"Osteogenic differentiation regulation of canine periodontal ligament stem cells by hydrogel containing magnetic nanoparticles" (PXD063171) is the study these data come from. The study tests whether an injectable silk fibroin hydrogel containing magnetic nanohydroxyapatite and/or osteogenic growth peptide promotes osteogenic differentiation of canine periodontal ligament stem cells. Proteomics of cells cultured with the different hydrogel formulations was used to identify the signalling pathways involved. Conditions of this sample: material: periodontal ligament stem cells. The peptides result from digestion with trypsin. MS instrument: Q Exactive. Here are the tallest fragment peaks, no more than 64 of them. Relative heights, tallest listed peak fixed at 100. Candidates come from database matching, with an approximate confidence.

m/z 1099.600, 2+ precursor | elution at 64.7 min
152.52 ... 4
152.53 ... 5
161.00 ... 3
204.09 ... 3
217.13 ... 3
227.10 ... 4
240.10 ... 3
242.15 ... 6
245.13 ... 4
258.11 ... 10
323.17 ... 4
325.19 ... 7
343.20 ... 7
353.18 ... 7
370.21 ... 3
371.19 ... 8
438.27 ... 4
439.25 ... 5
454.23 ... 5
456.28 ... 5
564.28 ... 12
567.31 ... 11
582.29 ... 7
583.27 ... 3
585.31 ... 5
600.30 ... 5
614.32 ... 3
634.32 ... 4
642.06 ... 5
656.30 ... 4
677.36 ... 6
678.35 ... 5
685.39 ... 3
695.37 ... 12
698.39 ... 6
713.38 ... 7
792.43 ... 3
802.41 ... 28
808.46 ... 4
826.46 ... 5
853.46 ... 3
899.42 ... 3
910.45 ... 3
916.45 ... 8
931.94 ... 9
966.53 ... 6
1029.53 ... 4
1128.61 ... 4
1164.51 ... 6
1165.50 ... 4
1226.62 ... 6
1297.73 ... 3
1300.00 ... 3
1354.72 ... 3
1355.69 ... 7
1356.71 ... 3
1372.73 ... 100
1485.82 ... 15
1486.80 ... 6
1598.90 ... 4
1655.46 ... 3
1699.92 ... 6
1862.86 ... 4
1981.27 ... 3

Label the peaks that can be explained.
634.32 y5 | 802.41 y7 +PA | 916.45 y8 +N | 1029.53 y9 +L | 1128.61 y10 +V | 1372.73 y12 +PF | 1485.82 y13 +I | 1598.90 y14 +L | 1699.92 y15 +T | 258.11 b2 +EQ | 371.19 b3 +L | 600.30 b5 +QT | 713.38 b6 +L | 826.46 b7 +I | 899.42 y8-NH3 | 1354.72 y12-H2O | 1355.69 y12-NH3 | 678.35 y12-NH3^2 | 240.10 b2-H2O | 353.18 b3-H2O | 582.29 b5-H2O | 583.27 b5-NH3 | 695.37 b6-H2O | 808.46 b7-H2O | 343.20 a3 | 685.39 a6 | 217.13 internal-PF-CO | 242.15 internal-QL | 245.13 internal-PF | 325.19 internal-LNP | 370.21 internal-QLQ | 456.28 internal-LQTL | 656.30 internal-PANLME

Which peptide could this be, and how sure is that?
1) EQLQTLIPFVLNPANLMEK (confident, 99%)